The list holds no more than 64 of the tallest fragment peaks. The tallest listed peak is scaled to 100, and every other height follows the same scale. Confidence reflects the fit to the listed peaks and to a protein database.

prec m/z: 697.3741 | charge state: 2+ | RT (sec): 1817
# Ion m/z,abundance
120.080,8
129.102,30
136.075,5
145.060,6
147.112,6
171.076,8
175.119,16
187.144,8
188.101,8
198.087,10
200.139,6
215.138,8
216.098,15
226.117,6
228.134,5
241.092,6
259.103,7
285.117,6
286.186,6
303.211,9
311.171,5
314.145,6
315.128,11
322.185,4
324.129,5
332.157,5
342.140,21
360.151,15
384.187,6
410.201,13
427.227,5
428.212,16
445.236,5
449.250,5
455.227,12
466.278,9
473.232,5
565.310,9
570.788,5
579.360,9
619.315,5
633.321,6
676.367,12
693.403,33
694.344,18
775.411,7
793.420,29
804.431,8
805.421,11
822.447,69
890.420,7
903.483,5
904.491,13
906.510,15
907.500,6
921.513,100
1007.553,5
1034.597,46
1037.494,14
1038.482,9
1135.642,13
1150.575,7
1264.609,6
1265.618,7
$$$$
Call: GSNTLVENLYRK
Confidence: 99%
Modified residues: none | Formula: C60H100N18O20 | Matched intensity: 65% | Observed mass: 1392.734 Da | Stretches of unproven order: G1-S2
Ion assignments:
* 147.112 = y1
* 303.211 = y2
* 466.278 = y3
* 579.360 = y4
* 693.403 = y5
* 822.447 = y6
* 921.513 = y7
* 1034.597 = y8
* 1135.642 = y9
* 145.060 = b2
* 259.103 = b3
* 360.151 = b4
* 473.232 = b5
* 129.102 = y1-H2O
* 286.186 = y2-NH3
* 449.250 = y3-NH3
* 676.367 = y5-NH3
* 804.431 = y6-H2O
* 805.421 = y6-NH3
* 904.491 = y7-NH3
* 241.092 = b3-H2O
* 342.140 = b4-H2O
* 455.227 = b5-H2O
* 332.157 = a4
* 187.144 = TL-CO internal
* 188.101 = NT-CO internal
* 198.087 = NT-H2O internal
* 200.139 = NL-CO internal
* 215.138 = TL internal
* 216.098 = NT internal
* 228.134 = NL internal
* 136.075 = imm(Y)

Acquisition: Recorded for this sample: run type: standard. The method of fragmentation was HCD. Source: synthetic peptides.